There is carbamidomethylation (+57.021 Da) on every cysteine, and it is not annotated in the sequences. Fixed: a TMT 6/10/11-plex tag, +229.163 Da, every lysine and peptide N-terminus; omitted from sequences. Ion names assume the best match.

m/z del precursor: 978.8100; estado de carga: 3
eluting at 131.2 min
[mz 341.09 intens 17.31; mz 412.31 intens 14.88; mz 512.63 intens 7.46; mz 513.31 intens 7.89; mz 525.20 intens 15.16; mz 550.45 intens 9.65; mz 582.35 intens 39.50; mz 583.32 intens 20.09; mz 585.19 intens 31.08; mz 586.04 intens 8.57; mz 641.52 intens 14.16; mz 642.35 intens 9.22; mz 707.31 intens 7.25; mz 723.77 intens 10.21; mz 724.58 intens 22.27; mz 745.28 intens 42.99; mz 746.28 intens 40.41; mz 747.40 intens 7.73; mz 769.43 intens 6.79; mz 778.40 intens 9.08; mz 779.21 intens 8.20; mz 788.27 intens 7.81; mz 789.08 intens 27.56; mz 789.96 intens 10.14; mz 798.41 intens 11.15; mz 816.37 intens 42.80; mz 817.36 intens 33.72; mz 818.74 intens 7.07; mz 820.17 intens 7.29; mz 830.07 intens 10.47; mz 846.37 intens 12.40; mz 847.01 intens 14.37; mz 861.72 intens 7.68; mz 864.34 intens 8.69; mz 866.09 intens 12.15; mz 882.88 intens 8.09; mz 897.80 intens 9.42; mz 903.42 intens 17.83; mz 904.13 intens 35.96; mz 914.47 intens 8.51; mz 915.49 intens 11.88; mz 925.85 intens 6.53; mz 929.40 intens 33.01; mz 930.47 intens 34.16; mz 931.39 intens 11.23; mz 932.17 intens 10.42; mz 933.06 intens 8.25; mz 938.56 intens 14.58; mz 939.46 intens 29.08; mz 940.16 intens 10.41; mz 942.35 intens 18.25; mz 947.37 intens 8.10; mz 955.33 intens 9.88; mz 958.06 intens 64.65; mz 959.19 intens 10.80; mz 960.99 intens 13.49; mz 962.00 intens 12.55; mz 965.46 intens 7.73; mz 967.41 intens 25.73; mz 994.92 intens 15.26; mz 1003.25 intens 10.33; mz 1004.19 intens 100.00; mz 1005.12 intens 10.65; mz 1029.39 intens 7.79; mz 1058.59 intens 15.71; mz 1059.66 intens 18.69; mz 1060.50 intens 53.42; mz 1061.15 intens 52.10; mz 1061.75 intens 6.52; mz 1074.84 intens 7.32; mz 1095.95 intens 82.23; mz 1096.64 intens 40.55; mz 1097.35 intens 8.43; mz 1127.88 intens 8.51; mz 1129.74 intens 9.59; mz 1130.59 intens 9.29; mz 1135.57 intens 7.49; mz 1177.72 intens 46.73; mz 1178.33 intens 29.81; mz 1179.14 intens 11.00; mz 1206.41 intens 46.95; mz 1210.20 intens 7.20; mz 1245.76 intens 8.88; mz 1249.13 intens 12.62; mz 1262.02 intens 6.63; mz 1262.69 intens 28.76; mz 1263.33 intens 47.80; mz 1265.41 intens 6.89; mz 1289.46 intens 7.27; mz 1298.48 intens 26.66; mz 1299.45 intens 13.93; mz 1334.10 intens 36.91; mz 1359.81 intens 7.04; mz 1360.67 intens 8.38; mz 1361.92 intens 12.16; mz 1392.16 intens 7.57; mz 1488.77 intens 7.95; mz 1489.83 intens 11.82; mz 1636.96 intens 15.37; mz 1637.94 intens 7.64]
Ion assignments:
341.09 → y4
412.31 → y5
525.20 → y6 or b3
550.45 → b9²⁺
582.35 → y7 or b4
723.77 → b12²⁺
745.28 → y8
778.40 → b6
788.27 → b13²⁺
798.41 → y9-H2O
816.37 → y9
818.74 → y16²⁺
846.37 → b14²⁺
866.09 → y17-H2O²⁺
903.42 → b15²⁺
929.40 → y10
947.37 → y19²⁺
1058.59 → y11
1060.50 → b18²⁺
1095.95 → b19²⁺
1129.74 → y12
1262.02 → b22²⁺
1359.81 → y14
1361.92 → b25²⁺
1488.77 → y15
Leading candidate: TGHGPVYTGSLFEDDAELAYGIAAGGH, 0.99
Molecular formula: C128[13C]4H193N32[15N]O43; Theoretical neutral mass: 2933.4035 Da; Error: +1.6 ppm; Bond coverage: 15 of 26; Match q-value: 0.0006; Protein: Pyruvate:ferredoxin oxidoreductase (PAPYR_12211, A0ABQ8U3W5); Residues: 1582-1608; Species: Paratrimastix pyriformis; Specificity: one end was not made by the enzyme; Stretches of unproven order: T1-V6, Y7-T8, S10-L11, Y20-I22, A24-G25, G26-H27

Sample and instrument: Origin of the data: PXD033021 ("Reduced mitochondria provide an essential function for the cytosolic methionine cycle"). Sampled organism(s): Paratrimastix pyriformis. Sample conditions: material: cells; tmt channels: differential centrifugation subcellular fractions (LOPIT). The proteins were cleaved with trypsin. The instrument in this experiment was Orbitrap Fusion; ions were fragmented by CID. MS2 resolution: low (0.5 m/z tolerance).